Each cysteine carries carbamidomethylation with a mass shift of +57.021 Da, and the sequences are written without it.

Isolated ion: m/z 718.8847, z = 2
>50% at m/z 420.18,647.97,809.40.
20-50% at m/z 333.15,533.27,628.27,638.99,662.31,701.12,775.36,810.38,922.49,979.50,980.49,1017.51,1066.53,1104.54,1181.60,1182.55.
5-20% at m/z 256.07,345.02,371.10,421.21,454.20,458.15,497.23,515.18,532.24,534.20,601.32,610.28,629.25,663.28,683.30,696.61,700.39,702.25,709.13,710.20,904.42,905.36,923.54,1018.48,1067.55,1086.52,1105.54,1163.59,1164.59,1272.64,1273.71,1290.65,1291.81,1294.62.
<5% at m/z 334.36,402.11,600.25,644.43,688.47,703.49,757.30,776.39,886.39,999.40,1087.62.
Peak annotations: y3 +SVK at 333.15, y4 +S at 420.18, y5 +I at 533.27, y6 +E at 662.31, y7 +F at 809.40, y8 +L at 922.49, y9 +G at 979.50, y10 +S at 1066.53, y11 +D at 1181.60, y12 +I at 1294.62, y12^2 at 647.97, y13^2 +A at 683.30, b3 +AAI at 256.07, b4 +D at 371.10, b5 +S at 458.15, b6 +G at 515.18, b7 +L at 628.27, b8 +F at 775.36, b9 +E at 904.42, b10 +I at 1017.51, b11 +S at 1104.54, b13 +SV at 1290.65, y4-18 at 402.11, y6-18 at 644.43, b6-18 at 497.23, b7-18 at 610.28, b8-18 at 757.30, b9-18 at 886.39, b10-18 at 999.40, b11-18 at 1086.52, b13-18 at 1272.64, a7 at 600.25, y11-18 or a12 at 1163.59, y4 iso1 at 421.21, y5 iso1 at 534.20, b7 iso1 at 629.25, y6 iso1 at 663.28, b8 iso1 at 776.39, y7 iso1 at 810.38, b9 iso1 at 905.36, y8 iso1 at 923.54, y9 iso1 at 980.49, b10 iso1 at 1018.48, y10 iso1 at 1067.55, b11-18 iso1 at 1087.62, b11 iso1 at 1105.54, y11 iso1 at 1182.55, b13-18 iso1 at 1273.71, b13 iso1 at 1291.81
Best hit: AAIDSGLFEISSVK, probability 99%
Molecular formula: C64H105N15O22; Mass error: -0.7 ppm; Backbone bonds with an ion: 12 of 13; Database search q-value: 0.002; Measured neutral mass: 1435.755 Da; Residues whose order the peaks leave open: S12-V13

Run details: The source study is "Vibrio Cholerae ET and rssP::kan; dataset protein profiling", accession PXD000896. Biological source: Vibrio cholerae. The sample: strain: N16961 (El Tor O1); material: culture supernatant; genotype: rssP::kan (rhombosortase VC1981 insertion mutant); medium: LB broth; fraction: gel segment 10. The digesting enzyme was trypsin. The peptides were measured on LTQ Orbitrap Velos. Fragment masses are of low resolution, good to about 0.5 m/z.